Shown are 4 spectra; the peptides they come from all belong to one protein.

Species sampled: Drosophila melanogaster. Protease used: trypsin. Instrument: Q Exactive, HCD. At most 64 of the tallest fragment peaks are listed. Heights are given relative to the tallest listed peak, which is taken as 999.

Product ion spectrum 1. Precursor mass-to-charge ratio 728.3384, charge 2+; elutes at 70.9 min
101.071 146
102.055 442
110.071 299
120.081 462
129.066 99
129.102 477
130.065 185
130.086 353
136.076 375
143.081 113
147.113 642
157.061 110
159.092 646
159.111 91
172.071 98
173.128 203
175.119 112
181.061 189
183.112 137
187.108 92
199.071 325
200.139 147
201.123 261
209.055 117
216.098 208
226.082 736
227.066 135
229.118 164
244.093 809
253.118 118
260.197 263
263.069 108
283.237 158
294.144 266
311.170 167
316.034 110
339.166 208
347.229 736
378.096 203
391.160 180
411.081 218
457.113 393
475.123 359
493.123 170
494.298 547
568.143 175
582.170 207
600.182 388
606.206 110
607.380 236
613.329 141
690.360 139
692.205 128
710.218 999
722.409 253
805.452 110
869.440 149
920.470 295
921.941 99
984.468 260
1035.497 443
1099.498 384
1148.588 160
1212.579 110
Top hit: ENLDDM[+15.9949]DLFSLK
Probability correct: 0.99
Runners-up: none
Peak assignments:
m/z 147.11: y1
m/z 260.20: y2
m/z 347.23: y3
m/z 494.30: y4
m/z 607.38: y5
m/z 722.41: y6
m/z 869.44: y7
m/z 984.47: y8
m/z 1099.50: y9
m/z 1212.58: y10
m/z 244.09: b2
m/z 129.10: y1-H2O
m/z 130.09: y1-NH3
m/z 920.47: y8-CH4SO
m/z 1035.50: y9-CH4SO
m/z 1148.59: y10-CH4SO
m/z 226.08: b2-H2O
m/z 227.07: b2-NH3
m/z 339.17: b3-H2O
m/z 102.06: a1
m/z 216.10: a2
m/z 173.13: int(SL-CO)
m/z 183.11: int(SL-H2O)
m/z 201.12: int(SL)
m/z 229.12: int(LD)
m/z 263.07: int(DM[+15.9949])
m/z 378.10: int(DDM[+15.9949])
m/z 493.12: int(DDM[+15.9949]D)
m/z 120.08: F immonium

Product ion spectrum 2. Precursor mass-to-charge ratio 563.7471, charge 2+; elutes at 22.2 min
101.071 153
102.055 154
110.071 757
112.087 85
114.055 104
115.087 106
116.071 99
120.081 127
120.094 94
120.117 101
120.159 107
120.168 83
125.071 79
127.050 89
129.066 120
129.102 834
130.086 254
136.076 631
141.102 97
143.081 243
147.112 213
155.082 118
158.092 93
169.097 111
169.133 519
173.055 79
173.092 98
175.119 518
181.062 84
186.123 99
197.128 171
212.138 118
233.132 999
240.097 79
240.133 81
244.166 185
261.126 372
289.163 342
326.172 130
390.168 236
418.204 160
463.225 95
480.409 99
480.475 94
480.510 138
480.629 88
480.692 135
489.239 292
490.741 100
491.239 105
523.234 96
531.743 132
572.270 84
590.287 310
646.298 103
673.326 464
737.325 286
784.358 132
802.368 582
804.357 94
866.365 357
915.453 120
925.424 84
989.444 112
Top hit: M[+15.9949]LEM[+15.9949]TAENR
Probability correct: 0.99
Runners-up: none
Peak assignments:
m/z 175.12: y1
m/z 289.16: y2
m/z 418.20: y3
m/z 489.24: y4
m/z 590.29: y5
m/z 737.33: y6
m/z 866.37: y7
m/z 261.13: b2
m/z 390.17: b3
m/z 158.09: y1-NH3
m/z 673.33: y6-CH4SO
m/z 802.37: y7-CH4SO
m/z 915.45: y8-CH4SO
m/z 197.13: b2-CH4SO
m/z 326.17: b3-CH4SO
m/z 233.13: a2
m/z 531.74: p-CH4SO²⁺
m/z 102.06: E immonium
m/z 112.09: R-NH3 immonium

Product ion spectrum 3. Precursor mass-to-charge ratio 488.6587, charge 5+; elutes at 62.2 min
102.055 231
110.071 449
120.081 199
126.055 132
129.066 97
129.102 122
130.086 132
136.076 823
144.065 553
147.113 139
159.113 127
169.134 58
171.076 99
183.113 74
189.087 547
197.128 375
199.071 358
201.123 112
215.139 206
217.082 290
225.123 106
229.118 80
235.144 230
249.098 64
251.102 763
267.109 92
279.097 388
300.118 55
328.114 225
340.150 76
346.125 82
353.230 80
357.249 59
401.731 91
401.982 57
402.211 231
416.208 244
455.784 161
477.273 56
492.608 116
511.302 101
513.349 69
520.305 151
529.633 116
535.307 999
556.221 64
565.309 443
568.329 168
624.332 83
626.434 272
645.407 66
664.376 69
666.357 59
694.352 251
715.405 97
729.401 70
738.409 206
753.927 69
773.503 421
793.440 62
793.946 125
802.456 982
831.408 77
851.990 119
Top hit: DTELDYVPVRPDEHFIRPIK
Probability correct: 0.99
Runners-up: none
Peak assignments:
m/z 147.11: y1
m/z 357.25: y3
m/z 513.35: y4
m/z 626.43: y5
m/z 773.50: y6
m/z 455.78: y7²⁺
m/z 520.31: y8²⁺
m/z 753.93: y12²⁺
m/z 802.46: y13²⁺
m/z 535.31: y13³⁺
m/z 851.99: y14²⁺
m/z 568.33: y14³⁺
m/z 217.08: b2
m/z 346.13: b3
m/z 129.10: y1-H2O
m/z 130.09: y1-NH3
m/z 511.30: y8-H2O²⁺
m/z 793.95: y13-NH3²⁺
m/z 199.07: b2-H2O
m/z 328.11: b3-H2O
m/z 556.22: b5-H2O
m/z 189.09: a2
m/z 169.13: int(VP-CO)
m/z 197.13: int(VP)
m/z 201.12: int(LD-CO)
m/z 229.12: int(LD)
m/z 249.10: int(EH-H2O)
m/z 251.10: int(DY-CO)
m/z 267.11: int(EH)
m/z 279.10: int(DY)
m/z 353.23: int(PVR)
m/z 565.31: int(PVRPD)
m/z 694.35: int(PVRPDE)
m/z 102.06: E immonium
m/z 110.07: H immonium
m/z 120.08: F immonium
m/z 136.08: Y immonium

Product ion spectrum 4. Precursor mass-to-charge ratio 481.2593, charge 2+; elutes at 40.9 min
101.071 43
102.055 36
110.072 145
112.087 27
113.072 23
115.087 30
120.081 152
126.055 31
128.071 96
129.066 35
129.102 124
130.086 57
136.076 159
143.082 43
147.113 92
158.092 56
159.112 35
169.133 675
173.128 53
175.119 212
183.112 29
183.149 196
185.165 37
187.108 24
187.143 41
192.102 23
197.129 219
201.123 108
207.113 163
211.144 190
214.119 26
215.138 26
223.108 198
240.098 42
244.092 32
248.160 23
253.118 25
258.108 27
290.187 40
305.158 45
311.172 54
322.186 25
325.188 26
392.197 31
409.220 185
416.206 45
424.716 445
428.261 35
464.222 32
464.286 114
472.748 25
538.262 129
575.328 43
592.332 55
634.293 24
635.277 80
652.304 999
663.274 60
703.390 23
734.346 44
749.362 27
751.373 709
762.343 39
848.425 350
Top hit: LPVNESFR
Probability correct: 0.99
Runners-up: none
Peak assignments:
m/z 175.12: y1
m/z 322.19: y2
m/z 409.22: y3
m/z 538.26: y4
m/z 652.30: y5
m/z 751.37: y6
m/z 848.43: y7
m/z 424.72: y7²⁺
m/z 211.14: b2
m/z 158.09: y1-NH3
m/z 305.16: y2-NH3
m/z 392.20: y3-NH3
m/z 634.29: y5-H2O
m/z 635.28: y5-NH3
m/z 734.35: y6-NH3
m/z 416.21: y7-NH3²⁺
m/z 183.15: a2
m/z 472.75: p-NH3²⁺
m/z 169.13: int(PV-CO)
m/z 197.13: int(PV)
m/z 214.12: int(VN)
m/z 244.09: int(NE)
m/z 311.17: int(PVN)
m/z 102.06: E immonium
m/z 112.09: R-NH3 immonium
m/z 120.08: F immonium

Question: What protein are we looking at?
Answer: Protein panoramix (Panx, Q9W2H9).

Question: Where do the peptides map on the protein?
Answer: ENLDDMDLFSLK (145-156), MLEMTAENR (194-202), DTELDYVPVRPDEHFIRPIK (277-296), LPVNESFR (356-363).

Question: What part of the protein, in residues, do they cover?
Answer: Covered residues: 49/541 (9%).